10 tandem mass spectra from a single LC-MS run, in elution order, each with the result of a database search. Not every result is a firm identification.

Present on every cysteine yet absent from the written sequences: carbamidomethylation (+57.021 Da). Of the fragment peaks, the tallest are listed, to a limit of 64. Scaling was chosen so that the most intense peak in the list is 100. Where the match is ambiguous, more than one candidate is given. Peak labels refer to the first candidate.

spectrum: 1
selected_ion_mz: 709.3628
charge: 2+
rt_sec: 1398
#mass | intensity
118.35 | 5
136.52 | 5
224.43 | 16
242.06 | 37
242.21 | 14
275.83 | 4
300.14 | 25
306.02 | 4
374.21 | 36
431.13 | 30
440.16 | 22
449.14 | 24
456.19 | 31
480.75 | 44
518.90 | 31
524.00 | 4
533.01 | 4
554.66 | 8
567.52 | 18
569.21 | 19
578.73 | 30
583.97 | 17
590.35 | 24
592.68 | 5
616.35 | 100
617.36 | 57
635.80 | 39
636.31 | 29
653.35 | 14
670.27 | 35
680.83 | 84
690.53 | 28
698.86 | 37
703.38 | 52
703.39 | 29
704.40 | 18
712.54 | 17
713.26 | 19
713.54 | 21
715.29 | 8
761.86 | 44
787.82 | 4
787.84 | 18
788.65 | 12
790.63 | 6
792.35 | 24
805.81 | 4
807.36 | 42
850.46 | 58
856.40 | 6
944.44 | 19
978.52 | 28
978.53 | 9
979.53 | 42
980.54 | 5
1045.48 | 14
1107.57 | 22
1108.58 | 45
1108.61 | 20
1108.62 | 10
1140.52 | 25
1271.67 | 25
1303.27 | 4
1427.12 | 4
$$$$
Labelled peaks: 374.21 (y3), 616.35 (y4), 703.38 (y5), 850.46 (y6), 978.52 (y7), 1107.57 (y8), 635.80 (y9^2), 440.16 (b3), 715.29 (b5), 1271.67 (b9), 242.21 (y2-H2O), 1140.52 (b8-H2O)
Hits:
1) FYEQFSK(gg)NLK | probable, 85%
2) FYEQFSKNLK(gg) | outside chance, 5%
Modifications: a diglycine remnant of ubiquitin on K7
Molecular formula: C66H96N16O19
Error: +5.1 ppm
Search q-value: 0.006

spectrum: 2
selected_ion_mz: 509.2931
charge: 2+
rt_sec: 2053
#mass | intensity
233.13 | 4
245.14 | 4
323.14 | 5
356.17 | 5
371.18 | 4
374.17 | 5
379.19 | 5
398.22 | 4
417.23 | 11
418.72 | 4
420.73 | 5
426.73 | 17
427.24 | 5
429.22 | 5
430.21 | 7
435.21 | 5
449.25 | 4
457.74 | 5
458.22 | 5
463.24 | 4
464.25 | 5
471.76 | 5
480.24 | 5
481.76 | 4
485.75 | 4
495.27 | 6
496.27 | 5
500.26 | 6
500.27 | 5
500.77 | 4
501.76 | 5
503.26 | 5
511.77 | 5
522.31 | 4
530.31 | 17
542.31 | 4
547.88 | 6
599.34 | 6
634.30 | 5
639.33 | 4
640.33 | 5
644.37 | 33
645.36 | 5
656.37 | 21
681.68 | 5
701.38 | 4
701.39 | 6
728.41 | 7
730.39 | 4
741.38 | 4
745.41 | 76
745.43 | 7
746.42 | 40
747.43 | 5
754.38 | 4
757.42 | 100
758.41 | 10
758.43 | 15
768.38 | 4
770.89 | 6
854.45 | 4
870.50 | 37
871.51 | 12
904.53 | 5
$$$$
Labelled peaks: 644.37 (y5), 757.42 (y6), 374.17 (b3), 645.36 (b5), 758.43 (b6), 871.51 (b7), 356.17 (b3-H2O), 741.38 (b6-NH3), 854.45 (b7-NH3), 233.13 (a2)
Hits:
1) (ac)-MSIDRILK | uncertain, 50%
2) something else | uncertain, 50%

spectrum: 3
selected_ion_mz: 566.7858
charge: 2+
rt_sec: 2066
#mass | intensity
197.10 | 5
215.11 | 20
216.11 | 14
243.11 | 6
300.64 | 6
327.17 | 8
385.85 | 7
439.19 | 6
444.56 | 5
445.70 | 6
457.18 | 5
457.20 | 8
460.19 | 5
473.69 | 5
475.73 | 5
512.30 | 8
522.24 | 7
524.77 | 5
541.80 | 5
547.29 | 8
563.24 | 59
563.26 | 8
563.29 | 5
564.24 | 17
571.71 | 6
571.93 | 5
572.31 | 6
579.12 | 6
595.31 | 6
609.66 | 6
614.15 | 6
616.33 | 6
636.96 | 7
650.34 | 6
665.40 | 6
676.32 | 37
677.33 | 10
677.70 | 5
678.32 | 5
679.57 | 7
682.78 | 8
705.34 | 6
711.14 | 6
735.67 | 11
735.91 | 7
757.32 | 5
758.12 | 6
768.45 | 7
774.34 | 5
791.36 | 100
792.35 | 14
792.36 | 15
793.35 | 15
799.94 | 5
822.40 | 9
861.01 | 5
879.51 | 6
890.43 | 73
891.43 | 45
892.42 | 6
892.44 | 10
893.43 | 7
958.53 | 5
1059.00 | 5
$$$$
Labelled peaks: 563.24 (y4), 676.32 (y5), 791.36 (y6), 890.43 (y7), 445.70 (y7^2), 243.11 (b2), 457.20 (b4), 958.53 (b8), 774.34 (y6-NH3), 439.19 (b4-H2O), 215.11 (a2), 677.33 (y5 isotope), 792.35 (y6 isotope), 891.43 (y7 isotope)
Hits:
1) EIVDLCLDR | probable, 85%
2) something else | outside chance, 15%
Modifications: only the fixed ones
Molecular formula: C47H81N13O17S
Error: -2.1 ppm
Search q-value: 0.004

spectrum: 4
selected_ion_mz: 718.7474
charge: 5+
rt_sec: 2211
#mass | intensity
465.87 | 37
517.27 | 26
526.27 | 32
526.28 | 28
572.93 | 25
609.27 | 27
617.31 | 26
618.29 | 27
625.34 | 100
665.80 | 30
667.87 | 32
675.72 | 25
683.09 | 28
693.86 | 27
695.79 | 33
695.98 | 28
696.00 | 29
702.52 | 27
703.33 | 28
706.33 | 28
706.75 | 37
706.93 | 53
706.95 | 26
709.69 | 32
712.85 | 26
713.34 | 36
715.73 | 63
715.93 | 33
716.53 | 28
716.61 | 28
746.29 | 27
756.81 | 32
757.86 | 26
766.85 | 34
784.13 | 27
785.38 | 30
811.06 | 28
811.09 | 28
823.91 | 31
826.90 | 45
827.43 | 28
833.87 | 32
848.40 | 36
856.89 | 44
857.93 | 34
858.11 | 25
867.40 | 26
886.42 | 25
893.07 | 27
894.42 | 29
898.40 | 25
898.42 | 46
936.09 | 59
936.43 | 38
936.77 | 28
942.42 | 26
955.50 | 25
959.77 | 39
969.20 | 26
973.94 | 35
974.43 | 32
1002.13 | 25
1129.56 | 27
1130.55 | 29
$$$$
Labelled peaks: -
Hits: none found

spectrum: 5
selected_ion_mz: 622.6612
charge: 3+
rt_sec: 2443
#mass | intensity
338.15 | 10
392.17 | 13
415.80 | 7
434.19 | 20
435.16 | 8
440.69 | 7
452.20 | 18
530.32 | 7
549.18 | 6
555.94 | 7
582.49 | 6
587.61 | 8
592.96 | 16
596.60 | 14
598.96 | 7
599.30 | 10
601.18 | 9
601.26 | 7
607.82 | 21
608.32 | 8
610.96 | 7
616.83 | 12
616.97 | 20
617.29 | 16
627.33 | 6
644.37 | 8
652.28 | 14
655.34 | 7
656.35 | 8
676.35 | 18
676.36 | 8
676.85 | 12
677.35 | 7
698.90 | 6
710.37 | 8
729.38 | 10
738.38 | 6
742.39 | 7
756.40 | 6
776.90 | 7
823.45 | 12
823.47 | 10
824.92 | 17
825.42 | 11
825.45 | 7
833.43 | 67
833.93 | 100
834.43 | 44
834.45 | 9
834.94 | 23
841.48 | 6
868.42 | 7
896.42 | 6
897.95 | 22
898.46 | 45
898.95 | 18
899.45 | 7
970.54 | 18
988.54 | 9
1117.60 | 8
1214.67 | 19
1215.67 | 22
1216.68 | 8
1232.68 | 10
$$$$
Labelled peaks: -
Hits: unidentified

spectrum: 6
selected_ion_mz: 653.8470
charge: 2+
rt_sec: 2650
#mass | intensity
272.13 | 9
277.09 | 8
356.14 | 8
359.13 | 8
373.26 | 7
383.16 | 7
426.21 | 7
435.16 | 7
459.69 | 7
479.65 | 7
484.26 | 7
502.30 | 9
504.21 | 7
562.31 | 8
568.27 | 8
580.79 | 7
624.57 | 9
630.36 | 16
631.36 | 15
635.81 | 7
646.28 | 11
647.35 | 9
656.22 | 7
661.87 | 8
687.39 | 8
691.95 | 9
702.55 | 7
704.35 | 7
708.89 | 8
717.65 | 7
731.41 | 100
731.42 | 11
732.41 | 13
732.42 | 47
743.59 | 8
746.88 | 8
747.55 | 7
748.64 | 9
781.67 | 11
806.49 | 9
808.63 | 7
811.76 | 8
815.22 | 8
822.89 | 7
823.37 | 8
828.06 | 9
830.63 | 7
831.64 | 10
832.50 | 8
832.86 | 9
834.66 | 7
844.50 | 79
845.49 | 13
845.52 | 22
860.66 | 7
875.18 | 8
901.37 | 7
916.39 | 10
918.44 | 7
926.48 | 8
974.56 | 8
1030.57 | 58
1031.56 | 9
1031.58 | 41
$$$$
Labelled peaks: 373.26 (y3), 502.30 (y4), 630.36 (y5), 731.41 (y6), 844.50 (y7), 1030.57 (y9), 277.09 (b2), 484.26 (y4-H2O), 916.39 (b8-H2O), 435.16 (a4), 845.49 (y7 isotope), 1031.56 (y9 isotope)
Hits:
1) EFGELTQELLK | probable, 90%
Modifications: none
Molecular formula: C59H95N13O20
Error: -1.7 ppm
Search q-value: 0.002

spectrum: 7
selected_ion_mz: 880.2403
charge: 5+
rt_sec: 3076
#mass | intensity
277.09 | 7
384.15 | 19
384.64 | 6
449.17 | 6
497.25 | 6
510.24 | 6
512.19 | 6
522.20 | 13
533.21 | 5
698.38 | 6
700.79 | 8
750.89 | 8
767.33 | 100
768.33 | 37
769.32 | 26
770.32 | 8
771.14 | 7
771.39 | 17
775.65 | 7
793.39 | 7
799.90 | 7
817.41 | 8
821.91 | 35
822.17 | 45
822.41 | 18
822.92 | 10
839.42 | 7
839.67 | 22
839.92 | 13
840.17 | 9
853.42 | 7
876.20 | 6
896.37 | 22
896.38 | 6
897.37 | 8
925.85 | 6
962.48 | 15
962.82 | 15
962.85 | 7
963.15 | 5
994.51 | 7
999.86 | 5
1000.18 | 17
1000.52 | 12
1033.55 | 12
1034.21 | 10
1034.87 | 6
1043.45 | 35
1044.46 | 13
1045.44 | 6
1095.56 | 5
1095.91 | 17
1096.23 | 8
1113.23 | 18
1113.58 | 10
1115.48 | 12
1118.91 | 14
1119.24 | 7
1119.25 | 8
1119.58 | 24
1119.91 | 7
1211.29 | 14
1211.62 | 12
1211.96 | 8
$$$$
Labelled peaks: 512.19 (y4), 767.33 (y7), 896.37 (y8), 1043.45 (y9), 522.20 (y9^2), 700.79 (y13^2), 822.17 (y15^2), 497.25 (b4), 1115.48 (b10), 750.89 (b14^2), 962.48 (b26^3), 1000.18 (b27^3), 1119.25 (b31^3), 1211.29 (b33^3), 1000.52 (b9-H2O), 768.33 (y7 isotope), 1044.46 (y9 isotope)
Hits:
1) IHFVLSSYAPIISAEKAYHEQLSVAEITNAAFEPASM(ox)M(ox)AK | probable, 90%
Modifications: oxidation on M37 and oxidation on M38
Molecular formula: C198H306N48O61S2
Error: -2.5 ppm
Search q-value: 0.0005

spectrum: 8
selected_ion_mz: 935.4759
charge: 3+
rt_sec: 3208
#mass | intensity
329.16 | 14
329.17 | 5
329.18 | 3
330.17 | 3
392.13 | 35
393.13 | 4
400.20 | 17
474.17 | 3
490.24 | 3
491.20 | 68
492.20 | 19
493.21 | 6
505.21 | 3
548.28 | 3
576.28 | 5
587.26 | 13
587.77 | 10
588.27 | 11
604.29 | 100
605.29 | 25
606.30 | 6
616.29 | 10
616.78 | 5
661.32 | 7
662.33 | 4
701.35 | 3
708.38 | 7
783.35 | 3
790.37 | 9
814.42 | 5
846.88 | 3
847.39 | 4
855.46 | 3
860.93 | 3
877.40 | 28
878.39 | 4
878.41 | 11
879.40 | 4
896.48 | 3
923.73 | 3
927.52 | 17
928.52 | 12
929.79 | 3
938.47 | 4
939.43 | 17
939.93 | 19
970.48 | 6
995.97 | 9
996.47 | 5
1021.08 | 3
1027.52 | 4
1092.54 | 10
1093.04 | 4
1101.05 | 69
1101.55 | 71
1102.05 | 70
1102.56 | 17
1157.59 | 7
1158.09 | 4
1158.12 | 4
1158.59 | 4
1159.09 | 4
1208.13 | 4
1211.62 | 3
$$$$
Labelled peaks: 896.48 (y7), 1101.55 (y20^2), 1157.59 (y21^2), 491.20 (b4), 604.29 (b5), 701.35 (b6), 855.46 (b16^2), 474.17 (b4-NH3), 587.26 (b5-NH3), 783.35 (b7-NH3), 492.20 (b4 isotope), 605.29 (b5 isotope)
Hits:
1) QM(ox)SQLPVDPLLSSALLQAHHEGCTR | probable, 90%
Modifications: oxidation on M2
Molecular formula: C118H194N36O39S2
Error: +11.2 ppm
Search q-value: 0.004

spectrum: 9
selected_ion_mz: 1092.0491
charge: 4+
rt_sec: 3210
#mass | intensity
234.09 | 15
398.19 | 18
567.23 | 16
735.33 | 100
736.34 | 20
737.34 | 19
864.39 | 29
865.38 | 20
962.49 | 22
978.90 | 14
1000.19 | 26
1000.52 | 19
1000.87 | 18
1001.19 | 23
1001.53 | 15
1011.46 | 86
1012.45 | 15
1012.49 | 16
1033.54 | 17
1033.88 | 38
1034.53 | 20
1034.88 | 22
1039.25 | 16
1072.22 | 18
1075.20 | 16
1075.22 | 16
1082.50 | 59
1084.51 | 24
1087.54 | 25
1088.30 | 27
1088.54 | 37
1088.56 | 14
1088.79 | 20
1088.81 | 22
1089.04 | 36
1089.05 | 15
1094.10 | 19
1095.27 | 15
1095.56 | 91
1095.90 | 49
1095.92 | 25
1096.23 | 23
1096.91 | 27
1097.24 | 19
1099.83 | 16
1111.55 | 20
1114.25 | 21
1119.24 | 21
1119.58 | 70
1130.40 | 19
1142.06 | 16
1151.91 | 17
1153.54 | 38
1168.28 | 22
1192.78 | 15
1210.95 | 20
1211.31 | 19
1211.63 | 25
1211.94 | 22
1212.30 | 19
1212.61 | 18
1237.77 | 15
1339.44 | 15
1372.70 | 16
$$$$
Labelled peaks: 567.23 (y5), 735.33 (y7), 864.39 (y8), 1011.46 (y9), 1082.50 (y10), 1153.54 (y11), 1119.58 (y21^2), 1084.51 (y30^3), 398.19 (b3), 962.49 (b26^3), 1000.19 (b27^3), 1033.88 (b28^3), 1095.56 (b30^3), 1168.28 (b32^3), 1000.52 (b9-H2O), 736.34 (y7 isotope), 865.38 (y8 isotope), 1012.45 (y9 isotope)
Hits:
1) IHFVLSSYAPIISAEKAYHEQLSVAEITNAAFEPASMMAK | probable, 90%
Modifications: none
Molecular formula: C198H306N48O59S2
Error: -4.3 ppm
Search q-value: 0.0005

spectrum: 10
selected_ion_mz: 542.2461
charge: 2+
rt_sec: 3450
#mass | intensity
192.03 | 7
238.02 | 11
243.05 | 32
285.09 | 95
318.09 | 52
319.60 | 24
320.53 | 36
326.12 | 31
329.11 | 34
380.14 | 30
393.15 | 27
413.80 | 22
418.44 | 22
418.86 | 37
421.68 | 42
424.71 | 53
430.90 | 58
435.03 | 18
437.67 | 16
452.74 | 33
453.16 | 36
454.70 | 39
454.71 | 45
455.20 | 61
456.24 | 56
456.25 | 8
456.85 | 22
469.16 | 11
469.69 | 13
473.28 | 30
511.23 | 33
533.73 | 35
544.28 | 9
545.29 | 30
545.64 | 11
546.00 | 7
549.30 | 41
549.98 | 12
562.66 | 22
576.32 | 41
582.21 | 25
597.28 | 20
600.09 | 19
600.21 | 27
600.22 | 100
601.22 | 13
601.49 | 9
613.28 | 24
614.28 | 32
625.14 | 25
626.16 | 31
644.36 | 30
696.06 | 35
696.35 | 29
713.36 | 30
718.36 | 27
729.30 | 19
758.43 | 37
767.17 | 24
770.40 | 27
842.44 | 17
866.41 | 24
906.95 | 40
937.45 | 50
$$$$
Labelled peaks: -
Hits: none found

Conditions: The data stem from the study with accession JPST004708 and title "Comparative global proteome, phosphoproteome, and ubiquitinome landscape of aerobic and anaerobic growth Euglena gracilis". The material is from Euglena gracilis. Sample details: strain: NIES-48; material: cells; treatment: anaerobic (sealed, dark, no shaking, 2 days); medium: nitrogen-free modified Cramer-Myers medium pH 3.5; extract: K-epsilon-GG ubiquitin remnant peptide enrichment; method: timsTOF HT, 60 min gradient, DDA. Proteins were proteolysed with trypsin. Fragments were measured at unit resolution, so match them within 0.5 m/z.